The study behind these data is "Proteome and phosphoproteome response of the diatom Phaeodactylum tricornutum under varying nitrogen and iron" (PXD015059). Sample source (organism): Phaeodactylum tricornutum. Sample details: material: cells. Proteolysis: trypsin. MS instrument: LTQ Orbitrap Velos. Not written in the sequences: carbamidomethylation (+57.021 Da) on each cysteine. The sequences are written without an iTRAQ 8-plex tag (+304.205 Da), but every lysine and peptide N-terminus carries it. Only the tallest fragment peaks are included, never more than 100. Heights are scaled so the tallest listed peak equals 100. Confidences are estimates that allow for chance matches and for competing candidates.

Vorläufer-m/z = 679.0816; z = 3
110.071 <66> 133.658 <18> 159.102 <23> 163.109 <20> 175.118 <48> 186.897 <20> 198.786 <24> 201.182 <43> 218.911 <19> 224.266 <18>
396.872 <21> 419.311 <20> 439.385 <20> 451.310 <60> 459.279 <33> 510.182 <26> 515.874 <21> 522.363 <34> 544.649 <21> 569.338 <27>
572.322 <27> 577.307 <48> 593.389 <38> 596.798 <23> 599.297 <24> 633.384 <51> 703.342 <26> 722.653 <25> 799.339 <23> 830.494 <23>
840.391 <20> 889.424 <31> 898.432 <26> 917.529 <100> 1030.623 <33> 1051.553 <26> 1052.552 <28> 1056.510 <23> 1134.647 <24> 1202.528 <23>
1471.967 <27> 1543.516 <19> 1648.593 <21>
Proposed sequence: SAAVIGGGLLGLEAAK
Assignment confidence: highly likely, 90%
Modified residues: only the fixed ones | Chemical formula: C77[13C]14H159N23[15N]2O26 | Theoretical neutral mass: 2034.2298 Da | Precursor error: -3.4 ppm | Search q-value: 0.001 | Protein match: Pyridine nucleotide-disulfide oxidoreductase domain-containing protein 1 (PTTT1_LOCUS9729, A0A8J9TG59) | Stretches of unproven order: S1-V4, I5-G8, L10-E13
Fragment assignments: 451.310 [y(1)], 522.363 [y(2)], 593.389 [y(3)], 633.384 [b(4)], 917.529 [b(8)], 1030.623 [b(9)]